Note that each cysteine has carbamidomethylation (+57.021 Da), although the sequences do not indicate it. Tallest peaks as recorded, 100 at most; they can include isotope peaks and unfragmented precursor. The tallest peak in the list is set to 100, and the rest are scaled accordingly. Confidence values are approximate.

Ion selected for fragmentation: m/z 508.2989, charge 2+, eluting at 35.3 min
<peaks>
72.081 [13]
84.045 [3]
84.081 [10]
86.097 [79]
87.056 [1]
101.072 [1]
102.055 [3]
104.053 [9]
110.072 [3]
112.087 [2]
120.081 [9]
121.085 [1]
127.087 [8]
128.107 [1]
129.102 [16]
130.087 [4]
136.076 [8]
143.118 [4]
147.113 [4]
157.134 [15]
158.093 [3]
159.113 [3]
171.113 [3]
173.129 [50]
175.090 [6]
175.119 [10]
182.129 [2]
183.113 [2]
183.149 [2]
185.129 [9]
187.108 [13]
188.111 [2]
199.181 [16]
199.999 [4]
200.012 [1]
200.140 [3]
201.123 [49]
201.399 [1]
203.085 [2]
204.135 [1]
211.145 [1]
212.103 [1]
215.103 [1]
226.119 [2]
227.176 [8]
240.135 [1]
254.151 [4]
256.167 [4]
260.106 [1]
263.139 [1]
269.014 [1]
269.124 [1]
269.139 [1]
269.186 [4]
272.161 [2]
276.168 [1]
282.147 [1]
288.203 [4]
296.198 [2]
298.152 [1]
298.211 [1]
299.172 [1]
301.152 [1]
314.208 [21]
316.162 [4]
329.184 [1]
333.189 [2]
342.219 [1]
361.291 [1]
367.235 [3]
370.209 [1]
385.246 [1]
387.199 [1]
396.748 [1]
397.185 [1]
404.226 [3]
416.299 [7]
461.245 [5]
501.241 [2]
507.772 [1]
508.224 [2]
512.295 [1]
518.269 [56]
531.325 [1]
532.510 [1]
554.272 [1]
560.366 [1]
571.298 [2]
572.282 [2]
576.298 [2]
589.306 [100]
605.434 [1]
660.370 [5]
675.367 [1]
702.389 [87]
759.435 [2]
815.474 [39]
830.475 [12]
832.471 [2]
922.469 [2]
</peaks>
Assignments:
ion	m/z
y1 +R	175.12
y2 +T	276.17
y3 +G	333.19
y4 +A	404.23
y5 +G	461.25
y6 +G	518.27
y7 +A	589.31
y8 +L	702.39
y9 +I	815.47
b2 +SI	201.12
b3 +I	314.21
y1-NH3	158.09
y3-NH3	316.16
y4-NH3	387.20
y6-NH3	501.24
y7-H2O	571.30
y7-NH3	572.28
b2-H2O	183.11
b3-H2O	296.20
a2	173.13
int LA-CO	157.13
int LA	185.13
int II-CO	199.18
int II	227.18
int ILA	298.21
int LAGG	299.17
imm. L/I	86.10
imm. R-NH3	112.09
Assignment: SIILAGGAGTR
Assignment confidence: 0.99
PTMs: none
Formula: C43H78N14O14
Precursor mass error: +1.0 ppm
Explained intensity: 72%
Bonds covered: 9 of 10
Stretches of unproven order: S1-I2

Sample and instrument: Experimental condition: organism: Treponema phagedenis; material: cell pellet. The enzyme used for digestion was trypsin. MS used: Q Exactive.